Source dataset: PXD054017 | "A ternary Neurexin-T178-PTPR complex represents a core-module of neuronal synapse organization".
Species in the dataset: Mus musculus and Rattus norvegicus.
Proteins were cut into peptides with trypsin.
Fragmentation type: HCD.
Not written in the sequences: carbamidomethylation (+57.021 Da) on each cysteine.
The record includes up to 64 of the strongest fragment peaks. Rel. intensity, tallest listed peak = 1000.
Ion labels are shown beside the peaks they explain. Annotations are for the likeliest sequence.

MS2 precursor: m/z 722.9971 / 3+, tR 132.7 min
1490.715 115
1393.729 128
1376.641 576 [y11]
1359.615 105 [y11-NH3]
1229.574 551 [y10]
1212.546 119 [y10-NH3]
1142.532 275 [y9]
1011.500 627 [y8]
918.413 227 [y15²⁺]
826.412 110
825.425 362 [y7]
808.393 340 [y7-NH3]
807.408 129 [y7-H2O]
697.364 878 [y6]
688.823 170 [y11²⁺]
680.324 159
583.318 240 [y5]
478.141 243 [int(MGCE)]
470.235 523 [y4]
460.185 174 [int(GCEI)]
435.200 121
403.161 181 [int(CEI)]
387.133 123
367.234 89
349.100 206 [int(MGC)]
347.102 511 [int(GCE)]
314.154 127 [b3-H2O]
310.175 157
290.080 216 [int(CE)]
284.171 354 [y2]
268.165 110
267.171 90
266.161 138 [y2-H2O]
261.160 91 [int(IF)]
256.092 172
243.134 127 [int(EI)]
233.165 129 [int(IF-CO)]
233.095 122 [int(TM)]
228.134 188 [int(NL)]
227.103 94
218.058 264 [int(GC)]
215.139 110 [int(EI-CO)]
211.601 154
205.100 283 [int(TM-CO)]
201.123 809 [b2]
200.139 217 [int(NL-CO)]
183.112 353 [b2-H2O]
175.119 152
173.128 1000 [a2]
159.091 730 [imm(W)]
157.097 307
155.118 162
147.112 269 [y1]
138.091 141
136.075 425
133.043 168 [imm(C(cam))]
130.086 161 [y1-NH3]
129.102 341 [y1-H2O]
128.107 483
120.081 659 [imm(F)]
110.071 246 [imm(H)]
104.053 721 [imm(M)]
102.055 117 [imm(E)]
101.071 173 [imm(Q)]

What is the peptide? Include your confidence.
1) VTMGCEIFSMWQNLGEHK | 99%

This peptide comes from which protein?
Dedicator of cytokinesis protein 4 (Dock4, P59764, Mus musculus), residues 1042 to 1059 (shared; other genes: 1).

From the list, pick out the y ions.
y1, y2, y4, y5, y6, y7, y8, y9, y10, y11 and y15.

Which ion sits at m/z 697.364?
That's y6 at m/z 697.364, in other words the last 6 residues (NLGEHK), charge 1+.

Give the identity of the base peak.
The peak at m/z 173.128 is a2: the first 2 residues (VT), charge 1+, minus CO.